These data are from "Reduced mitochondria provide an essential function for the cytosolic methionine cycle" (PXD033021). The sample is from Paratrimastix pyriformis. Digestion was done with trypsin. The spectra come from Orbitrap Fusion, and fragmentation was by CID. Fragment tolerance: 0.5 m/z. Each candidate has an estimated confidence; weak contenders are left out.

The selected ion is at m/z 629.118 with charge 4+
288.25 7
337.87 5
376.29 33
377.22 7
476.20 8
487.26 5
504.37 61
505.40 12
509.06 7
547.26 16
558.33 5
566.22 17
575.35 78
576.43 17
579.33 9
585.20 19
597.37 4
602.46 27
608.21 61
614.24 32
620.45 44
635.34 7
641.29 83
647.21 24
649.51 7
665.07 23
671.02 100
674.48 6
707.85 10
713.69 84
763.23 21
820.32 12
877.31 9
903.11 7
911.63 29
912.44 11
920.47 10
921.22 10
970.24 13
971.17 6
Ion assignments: 671.02 is b15^3+, 713.69 is b8^2+ or b16^3+, 575.35 is y3, 504.37 is y2, 376.29 is y1, 614.24 is y15^3+ or b13^3+, 911.63 is b13-18^2+ or y15-18^2+, 647.21 is b14^3+, 763.23 is b9^2+, 585.20 is b12^3+, 576.43 is y3 13C, 566.22 is b11^3+, 547.26 is b10^3+, 970.24 is b14^2+, 820.32 is b10^2+, 505.40 is y2 13C, 920.47 is y15^2+ or b13^2+, 877.31 is b12^2+, 476.20 is b8^3+, 288.25 is y3^2+, 509.06 is b9^3+, 377.22 is y1 13C, 649.51 is b7^2+, 558.33 is y3-17
Putative peptide: [TMT6plex]-K[TMT6plex]SHIMEIQVNGGSVAQK[TMT6plex]
Est. probability: 99%
Calculated mass: 2512.4404 Da | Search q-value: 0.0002 | Protein: 60S ribosomal protein L3 (PAPYR_9099, A0ABQ8UBZ4) | Position in protein: 170-186 | Taxon: Paratrimastix pyriformis | Neutral mass: 2512.443 Da